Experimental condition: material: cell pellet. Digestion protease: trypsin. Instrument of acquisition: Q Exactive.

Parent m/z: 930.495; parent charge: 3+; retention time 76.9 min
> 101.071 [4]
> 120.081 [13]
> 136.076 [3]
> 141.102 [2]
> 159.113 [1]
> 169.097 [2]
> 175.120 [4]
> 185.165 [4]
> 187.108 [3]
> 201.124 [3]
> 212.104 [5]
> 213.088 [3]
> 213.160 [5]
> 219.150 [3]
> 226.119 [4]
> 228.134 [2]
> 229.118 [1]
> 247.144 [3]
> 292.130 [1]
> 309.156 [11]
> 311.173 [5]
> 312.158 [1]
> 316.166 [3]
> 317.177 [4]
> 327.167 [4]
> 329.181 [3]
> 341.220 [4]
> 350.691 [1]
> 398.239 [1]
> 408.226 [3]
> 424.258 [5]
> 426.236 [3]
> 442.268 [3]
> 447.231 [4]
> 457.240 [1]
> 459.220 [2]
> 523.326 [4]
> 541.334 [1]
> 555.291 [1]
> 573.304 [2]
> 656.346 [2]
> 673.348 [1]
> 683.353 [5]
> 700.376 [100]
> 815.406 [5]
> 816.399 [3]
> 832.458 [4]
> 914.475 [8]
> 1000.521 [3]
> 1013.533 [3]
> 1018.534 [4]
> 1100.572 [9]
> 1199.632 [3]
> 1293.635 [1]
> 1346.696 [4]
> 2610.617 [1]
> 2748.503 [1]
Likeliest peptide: LVQTVQYWPAGTVFVSVVDPGVGTNR
P(correct): 0.99
Neutral mass: 2788.463 Da | Residues whose order the peaks leave open: L1-V2, Q6-Y7, P9-V13, P20-V22, G23-N25
Interpreted peaks: 175.120 -> y1 | 447.231 -> y4 | 700.376 -> y7 | 350.691 -> y7 2+ | 815.406 -> y8 | 914.475 -> y9 | 1013.533 -> y10 | 1100.572 -> y11 | 1199.632 -> y12 | 1346.696 -> y13 | 213.160 -> b2 | 341.220 -> b3 | 442.268 -> b4 | 541.334 -> b5 | 832.458 -> b7 | 1018.534 -> b8 | 683.353 -> y7-NH3 | 424.258 -> b4-H2O | 523.326 -> b5-H2O | 1000.521 -> b8-H2O | 185.165 -> a2 | 141.102 -> int PA-CO | 159.113 -> int VS-CO | 169.097 -> int PA | 187.108 -> int VS | 201.124 -> int TV | 213.088 -> int DP | 219.150 -> int VF-CO | 226.119 -> int PAG | 228.134 -> int VQ | 247.144 -> int VF | 292.130 -> int QY | 311.173 -> int PGVG | 312.158 -> int VDP | 327.167 -> int PAGT | 329.181 -> int VQT | 426.236 -> int PAGTV | 457.240 -> int QTVQ | 573.304 -> int PAGTVF | 101.071 -> immonium Q | 120.081 -> immonium F | 136.076 -> immonium Y